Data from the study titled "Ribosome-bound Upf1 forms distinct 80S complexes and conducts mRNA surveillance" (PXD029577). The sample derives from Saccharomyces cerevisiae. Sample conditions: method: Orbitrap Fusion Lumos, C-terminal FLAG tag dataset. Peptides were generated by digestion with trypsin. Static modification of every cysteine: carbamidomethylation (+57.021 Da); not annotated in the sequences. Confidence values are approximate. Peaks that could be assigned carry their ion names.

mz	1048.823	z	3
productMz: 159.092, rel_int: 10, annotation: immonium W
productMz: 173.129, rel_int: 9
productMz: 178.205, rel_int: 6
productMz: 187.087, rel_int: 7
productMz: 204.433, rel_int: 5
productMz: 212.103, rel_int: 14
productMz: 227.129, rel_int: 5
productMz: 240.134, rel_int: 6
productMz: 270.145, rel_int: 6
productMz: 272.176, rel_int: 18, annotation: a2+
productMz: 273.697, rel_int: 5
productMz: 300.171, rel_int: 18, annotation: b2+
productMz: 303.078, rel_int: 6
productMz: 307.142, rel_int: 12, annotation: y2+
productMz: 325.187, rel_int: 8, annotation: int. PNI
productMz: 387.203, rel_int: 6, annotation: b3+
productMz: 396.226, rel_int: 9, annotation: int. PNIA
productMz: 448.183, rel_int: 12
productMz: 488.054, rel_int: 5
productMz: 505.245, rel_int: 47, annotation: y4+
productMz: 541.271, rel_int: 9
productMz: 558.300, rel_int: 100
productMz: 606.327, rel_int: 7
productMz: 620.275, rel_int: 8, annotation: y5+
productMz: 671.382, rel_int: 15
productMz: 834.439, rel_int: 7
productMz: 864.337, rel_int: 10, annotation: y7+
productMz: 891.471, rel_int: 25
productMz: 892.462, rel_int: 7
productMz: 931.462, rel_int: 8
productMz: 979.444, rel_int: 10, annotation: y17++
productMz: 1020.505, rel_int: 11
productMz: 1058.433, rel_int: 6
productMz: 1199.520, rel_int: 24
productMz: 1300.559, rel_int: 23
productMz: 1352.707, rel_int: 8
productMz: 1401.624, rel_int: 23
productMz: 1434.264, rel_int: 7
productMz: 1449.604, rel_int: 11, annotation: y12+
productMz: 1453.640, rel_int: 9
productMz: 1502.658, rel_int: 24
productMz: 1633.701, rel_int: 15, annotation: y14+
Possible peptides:
1) IWSLDGSSLNNPNIALNNNDKDEDPTCK, probability 90%
Formula: C131H206N38O50S
Calculated monoisotopic mass: 3143.4466 Da
Share of listed intensity explained: 31%
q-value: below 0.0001
Taxon: Saccharomyces cerevisiae